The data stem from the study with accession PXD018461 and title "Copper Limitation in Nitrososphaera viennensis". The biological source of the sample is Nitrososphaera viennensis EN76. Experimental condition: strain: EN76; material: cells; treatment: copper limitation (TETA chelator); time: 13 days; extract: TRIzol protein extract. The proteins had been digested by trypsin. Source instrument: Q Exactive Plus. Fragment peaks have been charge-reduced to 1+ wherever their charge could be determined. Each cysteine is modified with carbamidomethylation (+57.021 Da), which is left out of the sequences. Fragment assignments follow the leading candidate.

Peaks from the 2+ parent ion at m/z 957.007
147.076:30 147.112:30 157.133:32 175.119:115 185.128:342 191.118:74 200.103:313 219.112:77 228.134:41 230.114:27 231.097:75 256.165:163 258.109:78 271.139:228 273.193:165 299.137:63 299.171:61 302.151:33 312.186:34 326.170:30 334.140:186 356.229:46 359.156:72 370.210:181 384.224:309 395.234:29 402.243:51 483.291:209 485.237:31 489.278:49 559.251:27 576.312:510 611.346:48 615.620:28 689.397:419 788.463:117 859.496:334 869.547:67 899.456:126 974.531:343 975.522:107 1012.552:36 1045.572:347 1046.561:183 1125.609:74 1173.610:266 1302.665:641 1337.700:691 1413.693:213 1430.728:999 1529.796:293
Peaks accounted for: a(2)+ = 157.133 | y(1)+ = 175.119 | b(2)+ = 185.128 | int. AQ = 200.103 | int. QV = 228.134 | int. QE-CO = 230.114 | b(3)+ = 256.165 | int. QE = 258.109 | int. AAQ = 271.139 | int. AQV = 299.171 | a(4)+ = 356.229 | int. AAQV = 370.210 | b(4)+ = 384.224 | y(4)+ = 402.243 | b(5)+ = 483.291 | int. QVQE = 485.237 | y(5)+ = 489.278 | y(6)+ = 576.312 | b(6)+ = 611.346 | y(7)+ = 689.397 | y(8)+ = 788.463 | y(9)+ = 859.496 | y(10)+ = 974.531 | y(11)+ = 1045.572 | y(12)+ = 1173.610 | y(13)+ = 1302.665 | b(13)+ = 1337.700 | y(14)-NH3+ = 1413.693 | y(14)+ = 1430.728 | y(15)+ = 1529.796
Plausible peptides:
1. LAAQVQEQADAVISSGVAR: very high
Modifications: none
Theoretical neutral mass: 1912.0014 Da
Explained intensity: 83%
Backbone bonds with an ion: 15 of 18
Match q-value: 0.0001
Source protein: Histidinol dehydrogenase (hisD, A0A060HU31)
Protein positions: 279-297
Protein's organism: Nitrososphaera viennensis
Measured neutral mass: 1911.999 Da
Stretches of unproven order: L1-A2, G16-A18